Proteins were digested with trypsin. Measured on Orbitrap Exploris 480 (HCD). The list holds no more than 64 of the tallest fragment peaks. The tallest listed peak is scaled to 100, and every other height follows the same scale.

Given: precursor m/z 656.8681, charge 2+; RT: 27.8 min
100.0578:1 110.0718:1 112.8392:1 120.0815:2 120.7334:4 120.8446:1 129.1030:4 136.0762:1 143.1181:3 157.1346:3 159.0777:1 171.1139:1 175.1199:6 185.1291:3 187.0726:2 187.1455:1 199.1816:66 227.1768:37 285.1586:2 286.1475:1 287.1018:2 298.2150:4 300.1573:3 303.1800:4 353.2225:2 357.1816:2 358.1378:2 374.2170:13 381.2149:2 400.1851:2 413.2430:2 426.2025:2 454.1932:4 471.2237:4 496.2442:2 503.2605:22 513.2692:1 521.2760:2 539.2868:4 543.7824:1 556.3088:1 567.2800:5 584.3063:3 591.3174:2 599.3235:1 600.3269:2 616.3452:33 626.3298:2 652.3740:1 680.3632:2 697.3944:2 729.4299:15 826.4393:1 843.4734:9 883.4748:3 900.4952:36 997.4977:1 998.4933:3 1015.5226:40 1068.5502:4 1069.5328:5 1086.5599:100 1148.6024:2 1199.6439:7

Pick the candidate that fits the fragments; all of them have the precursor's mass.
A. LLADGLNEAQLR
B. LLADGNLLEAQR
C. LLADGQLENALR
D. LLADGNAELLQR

(B)
Looking at matched b and y ions, we get 14 for A, 18 for B, 11 for C and 14 for D.

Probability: 99%
Matched peaks: [(175.1199, "y1 +R"), (303.1800, "y2 +Q"), (374.2170, "y3 +A"), (503.2605, "y4 +E"), (616.3452, "y5 +L"), (729.4299, "y6 +L"), (843.4734, "y7 +N"), (900.4952, "y8 +G"), (1015.5226, "y9 +D"), (1086.5599, "y10 +A"), (543.7824, "y10(2+)"), (1199.6439, "y11 +L"), (600.3269, "y11(2+)"), (227.1768, "b2 +LL"), (298.2150, "b3 +A"), (413.2430, "b4 +D"), (584.3063, "b6 +GN"), (697.3944, "b7 +L"), (599.3235, "y5-NH3"), (826.4393, "y7-NH3"), (883.4748, "y8-NH3"), (998.4933, "y9-NH3"), (1068.5502, "y10-H2O"), (1069.5328, "y10-NH3"), (591.3174, "y11-H2O(2+)"), (567.2800, "b6-NH3"), (680.3632, "b7-NH3"), (199.1816, "a2"), (556.3088, "a6"), (157.1346, "LA-CO internal"), (159.0777, "AD-CO internal"), (185.1291, "LA internal"), (187.0726, "AD internal"), (285.1586, "GNL internal"), (287.1018, "DGN internal"), (300.1573, "LAD internal"), (357.1816, "LADG internal"), (358.1378, "ADGN internal"), (400.1851, "DGNL internal")]